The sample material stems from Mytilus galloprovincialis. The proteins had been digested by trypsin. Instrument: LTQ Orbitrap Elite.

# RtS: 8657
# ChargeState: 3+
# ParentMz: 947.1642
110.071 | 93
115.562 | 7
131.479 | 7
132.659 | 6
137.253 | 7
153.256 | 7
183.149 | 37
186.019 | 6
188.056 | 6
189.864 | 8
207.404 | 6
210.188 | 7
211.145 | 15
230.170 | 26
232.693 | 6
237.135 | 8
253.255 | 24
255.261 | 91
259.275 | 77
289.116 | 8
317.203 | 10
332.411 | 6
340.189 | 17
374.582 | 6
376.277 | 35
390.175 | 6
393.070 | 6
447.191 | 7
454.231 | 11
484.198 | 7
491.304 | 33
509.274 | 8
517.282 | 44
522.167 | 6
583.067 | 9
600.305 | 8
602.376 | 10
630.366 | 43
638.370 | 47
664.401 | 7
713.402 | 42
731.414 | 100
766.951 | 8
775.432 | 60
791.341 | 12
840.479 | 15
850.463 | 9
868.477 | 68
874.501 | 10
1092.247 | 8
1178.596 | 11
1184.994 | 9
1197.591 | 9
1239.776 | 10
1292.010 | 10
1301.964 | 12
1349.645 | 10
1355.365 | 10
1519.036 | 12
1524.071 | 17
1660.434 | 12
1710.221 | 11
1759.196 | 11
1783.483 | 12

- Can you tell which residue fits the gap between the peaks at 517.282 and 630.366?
  Peak-to-peak difference 113.084; matches leucine or isoleucine (L/I), residue mass 113.084.

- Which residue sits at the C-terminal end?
  Lysine, symbol K.

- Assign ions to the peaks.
  y1 = 376.277, y2 = 491.304, y3 = 638.370, y4 = 775.432, y5 = 874.501, b1 = 317.203, b3 = 517.282, b4 = 630.366, b5 = 731.414, b6 = 868.477, b5-H2O = 713.402, b6-H2O = 850.463, a4 = 602.376, a6 = 840.479, internal PI-CO = 183.149, internal PI = 211.145, internal VH = 237.135, internal PIE = 340.189, internal PIEN = 454.231, H immonium = 110.071, cleaved tag = 230.170

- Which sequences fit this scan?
  [+229.1629]-SAELTHPIENMVADEVVHFDK[+229.1629]
Conf.: confident, 99%

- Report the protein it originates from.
  C1q domain-containing protein (MGAL_10B068460, A0A8B6BRR3), residues 106 to 126.

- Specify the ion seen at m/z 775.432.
  Ion: y4. m/z: 775.432. Corresponds to the last 4 residues (HFDK), charge 1+.

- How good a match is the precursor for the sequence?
  Theoretical m/z 947.1615; mass error +2.8 ppm.

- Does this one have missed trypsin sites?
  No.